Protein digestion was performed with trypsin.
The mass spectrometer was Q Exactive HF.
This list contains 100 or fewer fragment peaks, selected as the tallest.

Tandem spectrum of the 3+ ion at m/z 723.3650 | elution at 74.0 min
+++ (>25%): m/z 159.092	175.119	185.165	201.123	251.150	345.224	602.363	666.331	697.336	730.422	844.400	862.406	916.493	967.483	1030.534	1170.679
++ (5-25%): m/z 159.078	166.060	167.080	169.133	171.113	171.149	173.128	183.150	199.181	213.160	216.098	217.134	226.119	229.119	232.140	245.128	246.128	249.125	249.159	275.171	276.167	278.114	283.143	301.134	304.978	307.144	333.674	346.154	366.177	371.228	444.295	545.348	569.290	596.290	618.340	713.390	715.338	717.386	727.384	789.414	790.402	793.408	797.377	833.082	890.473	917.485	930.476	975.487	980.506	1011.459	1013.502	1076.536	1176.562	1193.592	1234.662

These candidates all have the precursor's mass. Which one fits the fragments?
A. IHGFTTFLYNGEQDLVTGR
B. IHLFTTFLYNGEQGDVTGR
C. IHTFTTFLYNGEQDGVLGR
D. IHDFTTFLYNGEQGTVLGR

Option D, IHDFTTFLYNGEQGTVLGR. b and y ion matches: 5 for A, 4 for B, 6 for C and 16 for D.

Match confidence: 0.99
Fragment ions: [(159.078, "int(GT)"), (171.113, "int(LG)"), (173.128, "int(TV-CO)"), (175.119, "y1"), (185.165, "int(VL-CO)"), (201.123, "int(TV)"), (213.160, "int(VL)"), (232.140, "y2"), (249.125, "int(FT)"), (251.150, "b2"), (278.114, "int(YN)"), (345.224, "y3"), (366.177, "b3"), (371.228, "int(GTVL)"), (444.295, "y4"), (545.348, "y5"), (596.290, "b5-H2O"), (602.363, "y6"), (697.336, "b6-H2O"), (713.390, "y7-NH3"), (715.338, "b6"), (727.384, "y13(2+)"), (730.422, "y7"), (844.400, "b7-H2O"), (862.406, "b7"), (916.493, "y9"), (975.487, "b8"), (1013.502, "y10-NH3"), (1030.534, "y10"), (1176.562, "y11-NH3"), (1193.592, "y11")]